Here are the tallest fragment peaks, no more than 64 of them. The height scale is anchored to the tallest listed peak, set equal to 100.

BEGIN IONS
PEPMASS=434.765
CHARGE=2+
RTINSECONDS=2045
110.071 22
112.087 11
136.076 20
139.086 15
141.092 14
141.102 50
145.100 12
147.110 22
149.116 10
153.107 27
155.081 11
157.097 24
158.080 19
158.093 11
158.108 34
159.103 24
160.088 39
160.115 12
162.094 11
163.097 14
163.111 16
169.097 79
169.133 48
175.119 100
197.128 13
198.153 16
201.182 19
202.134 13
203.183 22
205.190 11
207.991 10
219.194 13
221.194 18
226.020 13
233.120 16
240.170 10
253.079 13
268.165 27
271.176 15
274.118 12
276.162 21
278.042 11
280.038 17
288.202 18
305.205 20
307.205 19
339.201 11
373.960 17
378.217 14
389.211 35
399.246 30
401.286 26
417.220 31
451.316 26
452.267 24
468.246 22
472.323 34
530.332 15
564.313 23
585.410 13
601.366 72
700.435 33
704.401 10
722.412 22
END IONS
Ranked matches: {"GLPEALLR": "95%"}
Molecular formula: C39H69N11O11
Calculated mass: 867.5178 Da
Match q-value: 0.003
Source protein: RCC1-like domain-containing protein (C7M84_017463, A0A423SK66)
Protein positions: 366-373
Observed mass: 867.515 Da
Residues the ladder does not order: G1-P3
Annotated peaks: 112.087 Imm-R-NH3, 158.093 y1-NH3, 175.119 y1, 240.170 a3, 268.165 b3, 271.176 y2-NH3, 288.202 y2, 401.286 y3, 468.246 b5, 472.323 y4, 601.366 y5

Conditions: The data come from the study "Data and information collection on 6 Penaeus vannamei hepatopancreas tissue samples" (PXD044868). The sample analysed here came from Penaeus vannamei. Conditions of this sample: material: hepatopancreas; treatment: white spot syndrome virus infection; time: 12 h post infection. Protease for the digest: trypsin. Run on Q Exactive HF.